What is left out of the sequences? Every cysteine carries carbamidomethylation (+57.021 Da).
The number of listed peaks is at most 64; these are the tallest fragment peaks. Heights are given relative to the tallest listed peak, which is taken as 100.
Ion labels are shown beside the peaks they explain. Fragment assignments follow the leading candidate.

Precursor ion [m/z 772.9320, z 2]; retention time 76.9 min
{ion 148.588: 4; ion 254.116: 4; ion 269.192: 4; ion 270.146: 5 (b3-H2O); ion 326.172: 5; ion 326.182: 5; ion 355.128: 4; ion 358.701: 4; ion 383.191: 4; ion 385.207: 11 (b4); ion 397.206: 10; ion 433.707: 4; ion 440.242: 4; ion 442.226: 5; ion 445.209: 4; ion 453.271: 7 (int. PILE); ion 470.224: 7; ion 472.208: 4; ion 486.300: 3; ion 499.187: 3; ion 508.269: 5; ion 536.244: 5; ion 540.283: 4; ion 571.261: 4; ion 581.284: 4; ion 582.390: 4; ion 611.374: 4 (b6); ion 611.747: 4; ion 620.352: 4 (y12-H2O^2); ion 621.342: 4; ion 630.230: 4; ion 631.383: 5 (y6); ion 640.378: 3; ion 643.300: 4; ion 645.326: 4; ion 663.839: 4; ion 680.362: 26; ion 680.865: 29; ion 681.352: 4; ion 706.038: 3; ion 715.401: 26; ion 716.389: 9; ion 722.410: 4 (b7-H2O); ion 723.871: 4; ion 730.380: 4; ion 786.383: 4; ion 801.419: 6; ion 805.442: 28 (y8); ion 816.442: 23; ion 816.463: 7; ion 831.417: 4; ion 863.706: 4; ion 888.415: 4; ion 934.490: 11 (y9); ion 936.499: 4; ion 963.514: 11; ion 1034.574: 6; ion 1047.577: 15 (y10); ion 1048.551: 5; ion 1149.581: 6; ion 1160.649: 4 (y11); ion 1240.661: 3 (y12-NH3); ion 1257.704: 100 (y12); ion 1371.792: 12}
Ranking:
#1 SSIPILESSGVNLTK (confidence 90%)
Precursor mass error: +2.4 ppm | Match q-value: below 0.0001 | From protein: Flavohemoprotein (SPAC869.02c, Q9URY5) | Species: Schizosaccharomyces pombe

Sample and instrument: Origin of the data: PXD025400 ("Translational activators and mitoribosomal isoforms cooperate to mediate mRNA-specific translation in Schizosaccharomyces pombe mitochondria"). organism=Schizosaccharomyces pombe 927. Anti-cMyc immunoprecipitation from mitochondria (Mg2+), short SDS-PAGE migration, Coomassie staining, in-gel trypsin digestion; nanoElute C18 Aurora column 100 min gradient, timsTOF Pro PASEF DDA, m/z 100-1700. The sample: material: mitochondria; extract: anti-cMyc immunoprecipitate. Digestion: trypsin. The instrument was timsTOF Pro.